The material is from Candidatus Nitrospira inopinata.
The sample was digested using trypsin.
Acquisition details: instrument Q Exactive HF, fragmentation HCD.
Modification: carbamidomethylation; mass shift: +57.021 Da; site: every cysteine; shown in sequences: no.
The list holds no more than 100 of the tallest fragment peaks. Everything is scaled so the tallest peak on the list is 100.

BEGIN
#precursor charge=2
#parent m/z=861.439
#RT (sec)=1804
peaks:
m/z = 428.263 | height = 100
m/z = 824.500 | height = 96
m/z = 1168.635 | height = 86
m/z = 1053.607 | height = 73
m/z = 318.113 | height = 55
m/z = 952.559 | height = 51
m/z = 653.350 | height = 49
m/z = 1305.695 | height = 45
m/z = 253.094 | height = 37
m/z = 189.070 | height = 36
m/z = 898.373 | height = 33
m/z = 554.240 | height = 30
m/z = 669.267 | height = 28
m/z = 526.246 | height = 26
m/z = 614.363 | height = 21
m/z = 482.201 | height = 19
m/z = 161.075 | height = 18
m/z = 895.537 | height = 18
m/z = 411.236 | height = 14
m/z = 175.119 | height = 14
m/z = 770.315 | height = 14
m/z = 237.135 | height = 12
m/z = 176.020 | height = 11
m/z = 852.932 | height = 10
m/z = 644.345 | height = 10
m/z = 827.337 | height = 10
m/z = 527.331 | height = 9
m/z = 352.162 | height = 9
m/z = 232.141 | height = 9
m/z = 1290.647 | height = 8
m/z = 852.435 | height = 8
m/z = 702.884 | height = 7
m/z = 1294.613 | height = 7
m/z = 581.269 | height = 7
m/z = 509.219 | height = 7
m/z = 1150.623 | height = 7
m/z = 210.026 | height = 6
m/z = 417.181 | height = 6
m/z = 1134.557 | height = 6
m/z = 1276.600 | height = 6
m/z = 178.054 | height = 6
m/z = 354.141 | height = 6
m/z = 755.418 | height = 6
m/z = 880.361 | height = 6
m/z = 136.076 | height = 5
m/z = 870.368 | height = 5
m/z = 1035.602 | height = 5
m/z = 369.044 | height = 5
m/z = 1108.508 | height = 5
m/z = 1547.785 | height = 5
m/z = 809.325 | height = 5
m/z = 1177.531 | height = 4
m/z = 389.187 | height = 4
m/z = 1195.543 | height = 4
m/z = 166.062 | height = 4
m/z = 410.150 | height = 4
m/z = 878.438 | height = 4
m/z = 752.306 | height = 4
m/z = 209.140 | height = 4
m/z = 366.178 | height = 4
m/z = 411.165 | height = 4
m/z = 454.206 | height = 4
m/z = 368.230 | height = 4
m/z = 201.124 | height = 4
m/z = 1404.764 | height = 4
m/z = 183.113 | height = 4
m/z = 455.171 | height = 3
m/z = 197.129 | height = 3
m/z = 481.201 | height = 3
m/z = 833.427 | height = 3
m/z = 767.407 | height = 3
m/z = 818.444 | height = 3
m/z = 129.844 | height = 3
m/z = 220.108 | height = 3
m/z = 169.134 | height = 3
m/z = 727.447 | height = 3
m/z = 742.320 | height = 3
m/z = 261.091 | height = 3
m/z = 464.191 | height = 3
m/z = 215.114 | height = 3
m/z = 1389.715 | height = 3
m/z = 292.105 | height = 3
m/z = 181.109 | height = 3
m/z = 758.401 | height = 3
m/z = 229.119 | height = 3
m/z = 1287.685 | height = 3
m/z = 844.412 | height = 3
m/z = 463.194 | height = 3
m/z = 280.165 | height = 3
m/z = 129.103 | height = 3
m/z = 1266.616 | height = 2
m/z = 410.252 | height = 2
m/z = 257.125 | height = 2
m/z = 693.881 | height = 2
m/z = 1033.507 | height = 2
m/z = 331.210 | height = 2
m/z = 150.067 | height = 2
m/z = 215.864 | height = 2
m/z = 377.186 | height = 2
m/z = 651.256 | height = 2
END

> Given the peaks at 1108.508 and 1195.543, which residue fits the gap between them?
The gap is 87.035, which matches serine (S), residue mass 87.032.

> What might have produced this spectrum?
1. GMEVHDTGAPISVPVGR: very high, 99%

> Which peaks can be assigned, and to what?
[(428.263, "y4"), (824.500, "y8"), (1168.635, "y12"), (1053.607, "y11"), (318.113, "b3"), (952.559, "y10"), (653.350, "y13++"), (1305.695, "y13"), (253.094, "HD internal"), (189.070, "b2"), (898.373, "b9"), (554.240, "b5"), (669.267, "b6"), (526.246, "a5"), (614.363, "y6"), (161.075, "a2"), (895.537, "y9"), (411.236, "y4-NH3"), (175.119, "y1"), (770.315, "b7"), (237.135, "VH internal"), (852.932, "p-NH3++"), (644.345, "y13-H2O++"), (827.337, "b8"), (527.331, "y5"), (352.162, "VHD internal"), (232.141, "y2"), (852.435, "p-H2O++"), (702.884, "y14++"), (1294.613, "b13"), (1150.623, "y12-H2O"), (417.181, "b4"), (1276.600, "b13-H2O"), (354.141, "HDT internal"), (880.361, "b9-H2O"), (1035.602, "y11-H2O"), (1108.508, "b11"), (809.325, "b8-H2O"), (1177.531, "b12-H2O"), (389.187, "a4"), (1195.543, "b12"), (752.306, "b7-H2O"), (209.140, "VH-CO internal"), (366.178, "EVH internal"), (411.165, "HDTG internal"), (201.124, "IS internal"), (1404.764, "y14"), (183.113, "IS-H2O internal"), (197.129, "VP internal"), (767.407, "y15++"), (169.134, "VP-CO internal"), (727.447, "y7"), (742.320, "a7"), (261.091, "ME internal"), (215.114, "y2-NH3"), (758.401, "y15-H2O++"), (229.119, "EV internal"), (1287.685, "y13-H2O"), (1266.616, "a13"), (410.252, "y4-H2O"), (693.881, "y14-H2O++"), (331.210, "y3"), (651.256, "b6-H2O")]

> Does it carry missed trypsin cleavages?
Zero missed sites.